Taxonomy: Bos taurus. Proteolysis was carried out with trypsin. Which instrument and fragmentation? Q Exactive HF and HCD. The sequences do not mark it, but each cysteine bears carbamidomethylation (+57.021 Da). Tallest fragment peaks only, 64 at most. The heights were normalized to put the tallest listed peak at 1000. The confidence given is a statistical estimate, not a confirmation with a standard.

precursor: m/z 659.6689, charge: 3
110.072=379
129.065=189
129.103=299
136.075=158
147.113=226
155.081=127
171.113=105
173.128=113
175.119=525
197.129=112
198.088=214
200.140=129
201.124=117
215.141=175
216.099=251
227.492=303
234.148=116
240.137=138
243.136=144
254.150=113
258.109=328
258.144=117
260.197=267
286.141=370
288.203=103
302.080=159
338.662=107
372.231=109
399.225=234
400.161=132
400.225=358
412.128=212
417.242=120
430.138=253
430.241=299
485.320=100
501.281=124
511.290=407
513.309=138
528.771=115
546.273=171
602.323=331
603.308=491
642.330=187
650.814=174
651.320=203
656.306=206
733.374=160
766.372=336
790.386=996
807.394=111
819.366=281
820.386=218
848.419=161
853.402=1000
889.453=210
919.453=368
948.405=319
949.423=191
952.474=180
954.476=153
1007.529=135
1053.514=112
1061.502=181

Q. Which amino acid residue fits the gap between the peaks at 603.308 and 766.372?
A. Taking the difference yields 163.064, in agreement with tyrosine (Y), residue mass 163.063.

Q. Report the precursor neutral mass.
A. 1975.985 Da, found by subtracting 1.00728 from the m/z and multiplying the difference by 3.

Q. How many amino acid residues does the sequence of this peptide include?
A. Length: 19 residues.

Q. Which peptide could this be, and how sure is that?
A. KEPGVPASASTVSYGELER, probability 99%

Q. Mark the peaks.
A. 175.12 y1, 417.24 y3, 603.31 y5, 766.37 y6, 853.40 y7, 952.47 y8, 1053.51 y9, 258.14 b2, 511.29 b5, 240.14 b2-H2O, 254.15 internal-PGV, 136.08 imm(Y)